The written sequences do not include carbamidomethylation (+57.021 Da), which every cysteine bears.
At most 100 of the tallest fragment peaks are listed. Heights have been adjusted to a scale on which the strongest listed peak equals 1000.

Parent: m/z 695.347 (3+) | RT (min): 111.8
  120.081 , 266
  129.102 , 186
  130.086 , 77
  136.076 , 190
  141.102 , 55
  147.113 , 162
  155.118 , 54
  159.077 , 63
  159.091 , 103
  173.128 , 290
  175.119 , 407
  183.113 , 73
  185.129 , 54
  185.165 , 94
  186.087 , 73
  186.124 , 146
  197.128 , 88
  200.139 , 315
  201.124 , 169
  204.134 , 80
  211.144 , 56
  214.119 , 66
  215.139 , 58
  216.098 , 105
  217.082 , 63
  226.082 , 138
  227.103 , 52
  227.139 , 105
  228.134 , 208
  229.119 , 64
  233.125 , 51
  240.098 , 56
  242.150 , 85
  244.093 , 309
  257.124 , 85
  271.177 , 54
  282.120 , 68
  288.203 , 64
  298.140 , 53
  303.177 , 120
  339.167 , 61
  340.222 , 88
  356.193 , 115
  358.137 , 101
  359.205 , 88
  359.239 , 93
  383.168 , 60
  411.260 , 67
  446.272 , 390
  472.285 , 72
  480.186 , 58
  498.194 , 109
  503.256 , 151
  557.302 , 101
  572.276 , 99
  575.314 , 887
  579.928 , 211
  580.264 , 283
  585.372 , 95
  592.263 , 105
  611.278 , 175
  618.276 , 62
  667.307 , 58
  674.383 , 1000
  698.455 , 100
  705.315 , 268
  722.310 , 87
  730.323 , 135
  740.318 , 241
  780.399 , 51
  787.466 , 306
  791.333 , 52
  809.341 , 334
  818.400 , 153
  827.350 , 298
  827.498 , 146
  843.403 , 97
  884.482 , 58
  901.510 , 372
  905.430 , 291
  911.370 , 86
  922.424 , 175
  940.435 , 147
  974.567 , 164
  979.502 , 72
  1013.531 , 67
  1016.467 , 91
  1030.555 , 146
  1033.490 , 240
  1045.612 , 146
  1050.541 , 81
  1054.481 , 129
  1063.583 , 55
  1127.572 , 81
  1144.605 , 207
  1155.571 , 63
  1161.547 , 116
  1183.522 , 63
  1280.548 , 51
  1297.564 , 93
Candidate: GSHTDLESINENLVESALR - very high, 99%
Modifications: none
Elemental formula: C86H142N26O34
Calculated monoisotopic mass: 2083.0182 Da
Share of listed intensity explained: 56%
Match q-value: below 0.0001
Protein's organism: Homo sapiens
Precursor neutral mass: 2083.019 Da
Annotated peaks: 175.119 y1 | 288.203 y2 | 359.239 y3 | 446.272 y4 | 575.314 y5 | 674.383 y6 | 787.466 y7 | 901.510 y8 | 1030.555 y9 | 1144.605 y10 | 282.120 b3 | 383.168 b4 | 498.194 b5 | 611.278 b6 | 740.318 b7 | 827.350 b8 | 940.435 b9 | 1054.481 b10 | 1183.522 b11 | 592.263 b11²⁺ | 1297.564 b12 | 271.177 y2-NH3 | 557.302 y5-H2O | 884.482 y8-NH3 | 1013.531 y9-NH3 | 1127.572 y10-NH3 | 480.186 b5-H2O | 722.310 b7-H2O | 809.341 b8-H2O | 922.424 b9-H2O | 1280.548 b12-NH3 | 173.128 int(SI-CO) | 183.113 int(SI-H2O) | 185.129 int(AL) | 200.139 int(IN-CO) | 201.124 int(SI) | 217.082 int(TD) | 226.082 int(NE-H2O) | 228.134 int(IN) | 229.119 int(DL) | 244.093 int(NE) | 358.137 int(NEN)
Likely interfering peptide: ASGQAFELILSPR, charge 2, m/z 694.88; its peaks: 159.077 b2 | 216.098 b3 | 359.205 y3 | 472.285 y4 | 585.372 y5 | 698.455 y6 | 827.498 y7 | 974.567 y8

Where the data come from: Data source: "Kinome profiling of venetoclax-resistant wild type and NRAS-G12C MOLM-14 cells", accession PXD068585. The sample was taken from Homo sapiens. Digested with trypsin. Peptides were fragmented with HCD and the spectra were recorded on Q Exactive HF.